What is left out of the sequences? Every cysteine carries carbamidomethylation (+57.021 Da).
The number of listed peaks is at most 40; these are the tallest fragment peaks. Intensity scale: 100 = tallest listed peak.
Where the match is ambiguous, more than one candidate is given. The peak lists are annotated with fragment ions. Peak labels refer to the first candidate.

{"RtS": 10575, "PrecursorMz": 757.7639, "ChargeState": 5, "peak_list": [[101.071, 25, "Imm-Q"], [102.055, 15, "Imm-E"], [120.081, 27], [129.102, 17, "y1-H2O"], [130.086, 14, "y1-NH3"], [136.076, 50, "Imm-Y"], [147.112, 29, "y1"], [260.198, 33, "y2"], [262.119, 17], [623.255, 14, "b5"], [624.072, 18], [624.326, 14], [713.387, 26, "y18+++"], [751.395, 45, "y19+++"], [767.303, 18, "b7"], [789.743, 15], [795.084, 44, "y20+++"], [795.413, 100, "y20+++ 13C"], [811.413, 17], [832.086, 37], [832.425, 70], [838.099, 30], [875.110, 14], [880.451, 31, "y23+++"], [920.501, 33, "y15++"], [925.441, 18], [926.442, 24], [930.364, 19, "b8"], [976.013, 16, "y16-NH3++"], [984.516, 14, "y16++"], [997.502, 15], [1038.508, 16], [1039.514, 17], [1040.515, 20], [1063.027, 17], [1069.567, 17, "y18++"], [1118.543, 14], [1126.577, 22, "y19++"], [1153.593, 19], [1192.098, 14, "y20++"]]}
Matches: {"DNQHQGSYSEGAQMNGIQPEEIGRLREEIEELK": "probable, 90%"}
Mods: none
Precursor error: +1.9 ppm
Bonds covered: 11 of 32
Protein match: General vesicular transport factor p115 (USO1, O60763)
Location: 711-743
Measured neutral mass: 3783.783 Da
Residues whose order the peaks leave open: D1-Q5, G6-S7, S9-E10, G11-Q13, G16-I17, P19-E31

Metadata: Organism of origin: Homo sapiens. Sample conditions: method: Q Exactive, LC-MS/MS. The enzyme used for digestion was trypsin. The technique used to fragment the peptides was HCD.